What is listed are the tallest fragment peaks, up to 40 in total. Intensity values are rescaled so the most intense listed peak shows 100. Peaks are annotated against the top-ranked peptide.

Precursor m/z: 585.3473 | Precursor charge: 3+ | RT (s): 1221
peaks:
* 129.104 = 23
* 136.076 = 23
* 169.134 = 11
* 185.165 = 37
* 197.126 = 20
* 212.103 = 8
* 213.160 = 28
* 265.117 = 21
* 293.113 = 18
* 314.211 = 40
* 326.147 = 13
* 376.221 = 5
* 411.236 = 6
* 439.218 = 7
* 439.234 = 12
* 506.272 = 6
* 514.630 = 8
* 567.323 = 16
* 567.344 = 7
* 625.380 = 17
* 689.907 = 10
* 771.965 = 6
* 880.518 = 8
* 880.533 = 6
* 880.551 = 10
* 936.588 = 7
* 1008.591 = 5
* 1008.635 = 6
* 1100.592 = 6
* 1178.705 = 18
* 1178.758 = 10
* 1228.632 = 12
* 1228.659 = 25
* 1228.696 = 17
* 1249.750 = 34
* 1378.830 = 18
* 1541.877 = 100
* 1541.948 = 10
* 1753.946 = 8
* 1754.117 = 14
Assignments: 314.211 y(3) +PVV, 880.518 y(8), 1008.635 y(9) +K, 1178.705 y(11) +GL, 1249.750 y(12) +A, 625.380 y(12)++, 1378.830 y(13) +E, 689.907 y(13)++, 1541.877 y(14) +Y, 514.630 y(14)+++, 213.160 b(2) +LV, 376.221 b(3) +Y, 185.165 a(2), 169.134 internal PV-CO, 197.126 internal PV, 212.103 internal PN, 265.117 internal YE-CO, 293.113 internal YE, 326.147 internal PNN, 439.234 internal PNNL, 567.323 internal PNNLK, 136.076 Y immonium
Putative peptide: LVYEAGLKPNNLKPVV
Estimated confidence: probable
Modifications: none
Calculated mass: 1753.0138 Da
Bond coverage: 7 of 15
Protein: Serotransferrin (TF, Q29443)
Position in protein: 84-99
Organism: Bos taurus

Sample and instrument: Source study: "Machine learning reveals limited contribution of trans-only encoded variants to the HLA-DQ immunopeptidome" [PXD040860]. Organism: Homo sapiens. Recorded for this sample: run type: fraction series; strain: IHW09075; material: HLA-homozygous B lymphoblastoid cells; medium: RPMI with 15% fetal bovine serum and sodium pyruvate; extract: HLA-DQ-bound peptides (SPVL3 antibody affinity eluate); fraction: RP-HPLC fraction 21. Note that the peptides were measured with no protease digestion. Spectrometer: TripleTOF 5600.